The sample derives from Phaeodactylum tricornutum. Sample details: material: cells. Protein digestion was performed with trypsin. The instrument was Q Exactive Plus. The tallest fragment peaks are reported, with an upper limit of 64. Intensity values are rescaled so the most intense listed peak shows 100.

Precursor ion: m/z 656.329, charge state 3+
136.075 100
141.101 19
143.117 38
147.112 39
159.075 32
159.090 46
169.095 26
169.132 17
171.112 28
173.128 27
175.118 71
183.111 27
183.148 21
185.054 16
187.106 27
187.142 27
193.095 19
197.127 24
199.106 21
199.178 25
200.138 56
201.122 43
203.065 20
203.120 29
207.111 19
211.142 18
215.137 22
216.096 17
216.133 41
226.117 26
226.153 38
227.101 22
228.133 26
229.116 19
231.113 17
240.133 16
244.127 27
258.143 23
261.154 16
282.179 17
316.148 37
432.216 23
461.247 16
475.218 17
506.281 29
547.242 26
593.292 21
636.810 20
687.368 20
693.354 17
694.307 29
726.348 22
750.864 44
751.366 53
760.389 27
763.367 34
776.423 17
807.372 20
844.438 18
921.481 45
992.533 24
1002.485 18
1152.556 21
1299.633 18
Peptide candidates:
#1 SDLLC[Carbamidomethyl]GTEGLPHLVAD[Carbamidomethyl]GR (doubtful, 35%)
Measured neutral mass: 1965.965 Da
Fragment matches: y1 175.118; y4 475.218; y6 687.368; y8 921.481; y8^2 461.247; b2 203.065; b3 316.148; b2-H2O 185.054